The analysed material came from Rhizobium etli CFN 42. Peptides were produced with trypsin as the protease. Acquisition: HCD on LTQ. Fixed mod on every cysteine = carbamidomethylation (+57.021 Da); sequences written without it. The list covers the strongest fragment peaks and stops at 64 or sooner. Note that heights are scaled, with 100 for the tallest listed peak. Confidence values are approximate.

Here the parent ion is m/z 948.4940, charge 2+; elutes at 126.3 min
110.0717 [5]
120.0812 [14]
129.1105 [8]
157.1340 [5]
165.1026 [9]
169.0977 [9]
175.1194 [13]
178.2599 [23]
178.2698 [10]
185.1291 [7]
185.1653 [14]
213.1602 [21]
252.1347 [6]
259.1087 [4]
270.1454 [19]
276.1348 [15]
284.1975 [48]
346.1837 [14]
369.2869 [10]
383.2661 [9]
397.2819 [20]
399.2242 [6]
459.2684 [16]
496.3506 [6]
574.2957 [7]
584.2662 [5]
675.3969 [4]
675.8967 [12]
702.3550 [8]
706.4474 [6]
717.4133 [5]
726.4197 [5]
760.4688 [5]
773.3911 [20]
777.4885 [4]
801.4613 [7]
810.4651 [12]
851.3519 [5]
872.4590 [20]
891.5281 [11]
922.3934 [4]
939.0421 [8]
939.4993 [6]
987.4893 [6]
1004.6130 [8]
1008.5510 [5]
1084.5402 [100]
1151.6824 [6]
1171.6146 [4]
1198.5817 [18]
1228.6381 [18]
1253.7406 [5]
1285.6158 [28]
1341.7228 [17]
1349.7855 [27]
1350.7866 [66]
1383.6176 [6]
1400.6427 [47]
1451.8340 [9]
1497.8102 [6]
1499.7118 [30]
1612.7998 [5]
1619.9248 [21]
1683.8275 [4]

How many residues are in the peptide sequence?
Residue count: 18.

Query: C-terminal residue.
Arginine (R).

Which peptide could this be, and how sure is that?
  IVALVDSNPDVAQDIGNR [secure, 99%]

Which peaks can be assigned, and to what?
157.13: AL-28 internal | 175.12: y1 | 185.13: AL internal | 185.17: a2 | 213.16: b2 | 284.20: b3 | 346.18: y3 | 369.29: a4 | 383.27: VALV internal | 397.28: b4 | 399.22: ALVD internal | 459.27: y4 | 496.35: b5 | 574.30: y5 | 702.36: y6 | 773.39: y7 | 872.46: y8 | 939.50: precursor-18^2+ | 987.49: y9 | 1084.54: y10 | 1198.58: y11 | 1285.62: y12 | 1383.62: y13-17 | 1400.64: y13 | 1499.71: y14 | 1612.80: y15 | 1683.83: y16

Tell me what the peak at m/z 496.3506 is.
Peak at m/z 496.3506, assigned b5: the first 5 residues (IVALV), charge 1+.

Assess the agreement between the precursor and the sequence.
Since the calculated m/z is 948.4947, the error works out to -0.7 ppm.

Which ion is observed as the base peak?
The peak at m/z 1084.5402 is y10: the last 10 residues (PDVAQDIGNR), charge 1+.

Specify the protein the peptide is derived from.
Probable oxidoreductase protein (RHE_CH01729, Q2K9G2), residues 39 to 56.